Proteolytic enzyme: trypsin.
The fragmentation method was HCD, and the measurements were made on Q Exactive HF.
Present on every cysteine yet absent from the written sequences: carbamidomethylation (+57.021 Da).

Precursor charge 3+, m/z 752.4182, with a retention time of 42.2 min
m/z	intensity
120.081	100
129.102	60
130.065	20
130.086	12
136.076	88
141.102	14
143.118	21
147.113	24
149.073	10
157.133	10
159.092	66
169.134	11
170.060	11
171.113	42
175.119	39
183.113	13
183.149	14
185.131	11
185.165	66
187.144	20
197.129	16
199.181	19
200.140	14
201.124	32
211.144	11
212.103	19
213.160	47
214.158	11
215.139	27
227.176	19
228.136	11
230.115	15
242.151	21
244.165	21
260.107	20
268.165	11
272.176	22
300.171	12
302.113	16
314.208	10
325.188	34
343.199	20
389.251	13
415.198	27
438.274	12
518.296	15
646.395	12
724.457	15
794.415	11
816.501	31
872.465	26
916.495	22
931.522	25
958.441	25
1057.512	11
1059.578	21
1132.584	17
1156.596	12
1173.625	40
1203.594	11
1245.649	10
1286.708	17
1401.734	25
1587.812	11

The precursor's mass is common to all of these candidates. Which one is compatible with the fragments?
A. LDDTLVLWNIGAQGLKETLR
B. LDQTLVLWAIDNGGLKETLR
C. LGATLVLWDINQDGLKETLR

C.

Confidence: near certain
Fragment ions:
a2 143.118
immonium W 159.092
b2 171.113
y1 175.119
internal GAT-H2O 212.103
a3 214.158
internal GAT 230.115
b3 242.151
internal TLV 314.208
b4-H2O 325.188
b4 343.199
y3 389.251
internal LWD 415.198
b5-H2O 438.274
y4 518.296
y5 646.395
y13^2 794.415
y7 816.501
y8 931.522
y9 1059.578
y10-NH3 1156.596
y10 1173.625
y11 1286.708
y12 1401.734
y13 1587.812